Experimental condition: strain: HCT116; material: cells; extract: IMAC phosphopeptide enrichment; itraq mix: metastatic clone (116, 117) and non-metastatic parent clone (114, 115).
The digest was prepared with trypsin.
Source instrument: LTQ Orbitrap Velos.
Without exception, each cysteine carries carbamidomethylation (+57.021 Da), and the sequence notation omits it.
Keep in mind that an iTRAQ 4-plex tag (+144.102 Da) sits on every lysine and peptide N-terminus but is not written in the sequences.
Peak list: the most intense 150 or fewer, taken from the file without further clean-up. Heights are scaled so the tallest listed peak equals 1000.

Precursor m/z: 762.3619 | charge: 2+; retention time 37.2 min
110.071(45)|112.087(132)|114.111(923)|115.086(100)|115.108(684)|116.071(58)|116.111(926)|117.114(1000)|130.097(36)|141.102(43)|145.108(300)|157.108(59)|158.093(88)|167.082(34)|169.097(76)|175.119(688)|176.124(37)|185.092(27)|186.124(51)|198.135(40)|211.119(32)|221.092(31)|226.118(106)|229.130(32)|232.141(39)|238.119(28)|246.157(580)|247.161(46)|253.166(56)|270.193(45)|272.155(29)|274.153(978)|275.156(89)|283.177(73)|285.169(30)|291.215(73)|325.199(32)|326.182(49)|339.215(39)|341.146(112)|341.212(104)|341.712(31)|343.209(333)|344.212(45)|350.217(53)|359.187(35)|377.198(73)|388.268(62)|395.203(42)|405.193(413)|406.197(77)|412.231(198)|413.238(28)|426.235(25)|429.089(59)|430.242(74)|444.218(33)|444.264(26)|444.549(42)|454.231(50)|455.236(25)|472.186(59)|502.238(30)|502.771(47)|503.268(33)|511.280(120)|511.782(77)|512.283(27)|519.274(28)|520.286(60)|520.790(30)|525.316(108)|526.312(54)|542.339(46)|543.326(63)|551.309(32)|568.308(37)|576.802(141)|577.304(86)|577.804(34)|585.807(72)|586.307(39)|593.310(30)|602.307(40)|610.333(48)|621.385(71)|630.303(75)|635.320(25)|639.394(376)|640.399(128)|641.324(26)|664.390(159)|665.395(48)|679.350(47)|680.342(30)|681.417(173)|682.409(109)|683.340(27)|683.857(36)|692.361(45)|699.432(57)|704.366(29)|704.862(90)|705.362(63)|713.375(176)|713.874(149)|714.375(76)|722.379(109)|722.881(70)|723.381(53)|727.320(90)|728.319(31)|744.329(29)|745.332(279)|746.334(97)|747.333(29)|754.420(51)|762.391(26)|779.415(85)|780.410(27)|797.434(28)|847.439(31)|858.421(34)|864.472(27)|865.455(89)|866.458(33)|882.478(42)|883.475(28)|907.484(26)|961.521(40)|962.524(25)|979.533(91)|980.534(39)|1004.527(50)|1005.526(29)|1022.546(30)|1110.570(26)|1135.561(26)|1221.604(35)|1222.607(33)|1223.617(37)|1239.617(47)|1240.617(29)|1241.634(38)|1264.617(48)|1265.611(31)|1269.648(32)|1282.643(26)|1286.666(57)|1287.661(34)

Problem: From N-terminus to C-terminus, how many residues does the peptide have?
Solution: Peptide length = 11 residues.

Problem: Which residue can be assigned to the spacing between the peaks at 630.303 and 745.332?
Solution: Peak-to-peak difference 115.029; matches aspartate (D), residue mass 115.027.

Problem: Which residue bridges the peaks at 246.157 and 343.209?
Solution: With a residue mass of 97.053, proline (P) matches the gap of 97.052.

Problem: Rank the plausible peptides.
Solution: EMPQDLRS(ph)PAR, probability 99%

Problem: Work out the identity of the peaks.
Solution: imm. R-NH3 (112.087) | reporter ion (114.111) | reporter ion (115.108) | reporter ion (116.111) | reporter ion (117.114) | int. PA-CO (141.102) | whole tag (145.108) | y1-H2O+ (157.108) | y1-NH3+ (158.093) | int. PA (169.097) | y1+ (175.119) | y1+ iso1 (176.124) | int. PQ (226.118) | y2-NH3+ (229.130) | y2+ (246.157) | y2+ iso1 (247.161) | int. LR (270.193) | b1+ (274.153) | b1+ iso1 (275.156) | y3-H2O+ (325.199) | y3-NH3+ (326.182) | int. PQD (341.146) | y6-H3PO4++ (341.212) | y6-H3PO4++ iso1 (341.712) | y3+ (343.209) | y3+ iso1 (344.212) | a2+ (377.198) | b2+ (405.193) | b2+ iso1 (406.197) | y4-H3PO4+ (412.231) | y4-H3PO4+ iso1 (413.238) | int. PQDL (454.231) | int. PQDL iso1 (455.236) | int. MPQD (472.186) | y9-H3PO4++ (511.280) | y9-H3PO4++ iso1 (511.782) | y9-H3PO4++ iso2 (512.283) | y10-H3PO4++ (576.802) | y10-H3PO4++ iso1 (577.304) | y10-H3PO4++ iso2 (577.804) | a4+ (602.307) | int. PQDLR (610.333) | b4+ (630.303) | y6-H3PO4+ (681.417) | y6-H3PO4+ iso1 (682.409) | prec-H3PO4++ (713.375) | prec-H3PO4++ iso1 (713.874) | prec-H3PO4++ iso2 (714.375) | b5-H2O+ (727.320) | b5-H2O+ iso1 (728.319) | b5+ (745.332) | b5+ iso1 (746.334) | b5+ iso2 (747.333) | b6+ (858.421)

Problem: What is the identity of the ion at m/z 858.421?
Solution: The annotation at m/z 858.421 is b6+, which stands for the first 6 residues (EMPQDL), charge 1+.